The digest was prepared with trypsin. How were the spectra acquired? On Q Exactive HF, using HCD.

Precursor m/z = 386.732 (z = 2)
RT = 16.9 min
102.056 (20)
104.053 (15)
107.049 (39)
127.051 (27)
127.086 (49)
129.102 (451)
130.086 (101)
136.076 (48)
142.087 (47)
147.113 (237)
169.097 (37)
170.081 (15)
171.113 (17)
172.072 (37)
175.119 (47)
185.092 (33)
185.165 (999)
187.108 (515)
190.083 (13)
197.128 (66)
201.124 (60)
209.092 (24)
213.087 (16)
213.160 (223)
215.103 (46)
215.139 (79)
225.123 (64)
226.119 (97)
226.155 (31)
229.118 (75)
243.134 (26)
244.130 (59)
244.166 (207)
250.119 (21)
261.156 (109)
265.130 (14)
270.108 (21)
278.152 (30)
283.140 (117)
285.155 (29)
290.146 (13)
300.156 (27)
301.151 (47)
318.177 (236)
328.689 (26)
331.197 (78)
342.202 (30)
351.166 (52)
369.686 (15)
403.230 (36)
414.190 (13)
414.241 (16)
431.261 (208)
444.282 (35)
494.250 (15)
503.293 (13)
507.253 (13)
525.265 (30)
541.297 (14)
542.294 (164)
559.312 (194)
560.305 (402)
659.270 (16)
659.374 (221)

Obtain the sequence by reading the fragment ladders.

In neutral form, the 2+ precursor at m/z 386.732 has a mass of 771.449 Da.

y ions, from the C-terminus, starting at water plus a proton (19.018):
y1 147.113: +128.095 = K
y2 261.156: +114.043 = N
y3 318.177: +57.021 = G
y4 431.261: +113.084 = L/I
y5 560.305: +129.044 = E
y6 659.374: +99.069 = V
From the last y ion to the intact peptide (MH+): 113.08 = L/I

b ions: N-terminus first, starting mass one proton (1.007):
b2 213.160: +212.153 = a gap that fits L/I + V (order open)
b3 342.202: +129.042 = E

The matching sequence is LVELGNK, which has a calculated mass of 771.449 Da. Caveat: nothing in these steps tells L from I.

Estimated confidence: 0.99
What each peak is: y(1) 147.11, y(2) 261.16, y(3) 318.18, y(4) 431.26, y(5) 560.31, y(6) 659.37, b(2) 213.16, b(3) 342.20, y(1)-H2O 129.10, y(1)-NH3 130.09, y(2)-NH3 244.13, y(3)-NH3 301.15, y(5)-H2O 542.29, a(2) 185.17, int(LG) 171.11, int(GN) 172.07, int(VE-CO) 201.12, int(EL-CO) 215.14, int(EL-H2O) 225.12, int(VE) 229.12, int(EL) 243.13, int(LGN) 285.16, int(ELG) 300.16, immonium E 102.06